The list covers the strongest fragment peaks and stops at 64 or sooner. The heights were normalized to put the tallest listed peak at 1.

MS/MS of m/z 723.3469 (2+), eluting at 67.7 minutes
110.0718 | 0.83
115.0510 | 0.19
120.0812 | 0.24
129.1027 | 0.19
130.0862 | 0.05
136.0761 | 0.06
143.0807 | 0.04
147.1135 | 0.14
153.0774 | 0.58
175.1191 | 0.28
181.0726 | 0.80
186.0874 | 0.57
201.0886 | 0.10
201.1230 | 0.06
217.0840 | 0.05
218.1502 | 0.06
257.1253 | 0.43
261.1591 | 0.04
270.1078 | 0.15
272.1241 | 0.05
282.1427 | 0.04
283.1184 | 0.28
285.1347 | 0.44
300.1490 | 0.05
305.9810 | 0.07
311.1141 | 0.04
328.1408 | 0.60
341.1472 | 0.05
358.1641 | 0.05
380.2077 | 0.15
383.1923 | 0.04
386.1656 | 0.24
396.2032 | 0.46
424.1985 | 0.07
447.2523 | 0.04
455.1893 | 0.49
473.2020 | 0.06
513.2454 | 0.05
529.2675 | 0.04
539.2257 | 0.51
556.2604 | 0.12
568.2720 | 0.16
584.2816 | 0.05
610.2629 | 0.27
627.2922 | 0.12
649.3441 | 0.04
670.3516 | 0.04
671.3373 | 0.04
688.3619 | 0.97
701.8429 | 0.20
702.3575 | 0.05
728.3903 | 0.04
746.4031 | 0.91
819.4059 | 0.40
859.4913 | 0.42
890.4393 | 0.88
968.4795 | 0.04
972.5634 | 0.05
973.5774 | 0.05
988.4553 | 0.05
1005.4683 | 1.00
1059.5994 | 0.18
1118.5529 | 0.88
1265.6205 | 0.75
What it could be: {"[Carbamyl]-HFLDAMPSTVER": 0.90}
Modifications: carbamylation on the N-terminus
Molecular formula: C62H96N18O20S
Monoisotopic mass: 1444.6769 Da
Error: +1.6 ppm
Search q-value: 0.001
Protein's organism: Clostridioides difficile
Precursor neutral mass: 1444.679 Da
Assignments: y1 175.1191, y6 688.3619, y7 819.4059, y8 890.4393, y9 1005.4683, y10 1118.5529, y11 1265.6205, b1 181.0726, b2 328.1408, b5 627.2922, y6-H2O 670.3516, y6-NH3 671.3373, a1 153.0774, a2 300.1490, internal-TV 201.1230, internal-FL 261.1591, immonium H 110.0718, immonium F 120.0812

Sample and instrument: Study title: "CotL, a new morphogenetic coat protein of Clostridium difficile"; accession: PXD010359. Sample species: Clostridioides difficile 630. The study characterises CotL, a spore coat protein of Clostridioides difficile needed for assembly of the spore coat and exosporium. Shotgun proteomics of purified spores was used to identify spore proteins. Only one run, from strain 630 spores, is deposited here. The digestion used trypsin. Instrument = Q Exactive HF; fragmentation = HCD.